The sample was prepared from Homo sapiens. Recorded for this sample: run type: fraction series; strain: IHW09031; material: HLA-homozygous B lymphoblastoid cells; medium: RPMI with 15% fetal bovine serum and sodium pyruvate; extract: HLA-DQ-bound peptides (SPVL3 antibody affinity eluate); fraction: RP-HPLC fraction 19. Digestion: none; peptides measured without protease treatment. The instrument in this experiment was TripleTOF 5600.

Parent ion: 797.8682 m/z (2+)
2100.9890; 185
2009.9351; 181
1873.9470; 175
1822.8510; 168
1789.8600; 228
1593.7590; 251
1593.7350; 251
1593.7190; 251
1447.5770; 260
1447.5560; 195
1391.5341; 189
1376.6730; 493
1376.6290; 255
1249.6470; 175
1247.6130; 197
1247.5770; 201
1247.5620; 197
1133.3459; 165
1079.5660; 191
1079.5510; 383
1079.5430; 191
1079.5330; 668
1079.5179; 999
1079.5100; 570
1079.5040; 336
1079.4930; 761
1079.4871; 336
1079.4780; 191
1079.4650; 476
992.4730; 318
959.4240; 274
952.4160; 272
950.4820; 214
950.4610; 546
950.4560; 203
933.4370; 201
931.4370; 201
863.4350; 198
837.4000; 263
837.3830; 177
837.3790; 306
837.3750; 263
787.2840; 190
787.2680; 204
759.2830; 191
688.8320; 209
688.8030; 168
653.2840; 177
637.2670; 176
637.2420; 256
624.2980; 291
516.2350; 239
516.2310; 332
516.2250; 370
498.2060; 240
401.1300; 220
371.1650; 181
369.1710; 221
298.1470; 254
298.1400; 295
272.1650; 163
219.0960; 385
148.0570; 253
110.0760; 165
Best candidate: SPGESEHLLEPAEAE (0.99)
Modifications: none; Intensity explained: 18%; Bonds covered: 7 of 14; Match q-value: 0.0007; Organism: Homo sapiens; Residues the ladder does not order: S1-E4, S5-L8, P11-A12
Matched peaks:
148.0570 → y(1)+
219.0960 → y(2)+
516.2310 → y(5)+
371.1650 → b(4)+
837.3750 → b(8)+
950.4560 → b(9)+
1079.5040 → b(10)+
1247.5770 → b(12)+
624.2980 → b(12)++
1376.6290 → b(13)+
688.8320 → b(13)++
498.2060 → y(5)-H2O+